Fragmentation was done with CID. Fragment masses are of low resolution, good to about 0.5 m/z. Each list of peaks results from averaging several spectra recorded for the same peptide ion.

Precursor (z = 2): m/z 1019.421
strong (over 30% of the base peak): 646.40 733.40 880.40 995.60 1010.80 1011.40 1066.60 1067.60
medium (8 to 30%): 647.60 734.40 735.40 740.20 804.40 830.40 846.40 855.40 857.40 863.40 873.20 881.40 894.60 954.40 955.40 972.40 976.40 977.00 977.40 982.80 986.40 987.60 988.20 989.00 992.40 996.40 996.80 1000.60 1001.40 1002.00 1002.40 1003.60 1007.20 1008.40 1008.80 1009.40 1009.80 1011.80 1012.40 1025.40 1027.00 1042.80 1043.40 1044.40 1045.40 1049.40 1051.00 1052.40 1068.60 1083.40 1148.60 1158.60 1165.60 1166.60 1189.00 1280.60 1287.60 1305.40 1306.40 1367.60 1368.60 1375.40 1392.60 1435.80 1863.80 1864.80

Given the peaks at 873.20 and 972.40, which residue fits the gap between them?
The gap equals 99.20 and corresponds to valine (V), which has a residue mass of 99.07.

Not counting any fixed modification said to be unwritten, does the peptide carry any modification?
Yes. Modification(s): carbamidomethylation on C4 and oxidation on M11.

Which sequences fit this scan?
SYEC(+57.02)MSDVADM(+15.99)SPFLNR
Confidence: 99%
Other contenders: n/a

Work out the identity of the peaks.
y9 = 1066.60, y5 = 646.40, y6 = 733.40, y9 isotope = 1067.60, y8 = 995.60, parent-NH3 2+ = 1011.40, y7 = 880.40, parent-H2O 2+ = 1010.80, y6 isotope = 734.40, b11 = 1305.40, b8 = 972.40, b8-H2O = 954.40, b7 = 873.20, y10 = 1165.60, y12 = 1367.60, b9 = 1043.40, y12 isotope = 1368.60, y11 = 1280.60, y5 isotope = 647.60, y10 isotope = 1166.60, b12 = 1392.60, y7 isotope = 881.40, b9 isotope = 1044.40, y8 isotope = 996.40, b16 isotope = 1864.80, b9-H2O = 1025.40, b11 isotope = 1306.40, y15 2+ = 894.60, y10-NH3 = 1148.60, b6-H2O = 740.20, b8-H2O isotope = 955.40, b16 = 1863.80, y7-NH3 = 863.40

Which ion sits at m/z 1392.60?
That's b12 at m/z 1392.60, in other words the first 12 residues (SYECMSDVADMS), charge 1+.

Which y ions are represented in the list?
y5, y6, y7, y8, y9, y10, y11, y12 and y15.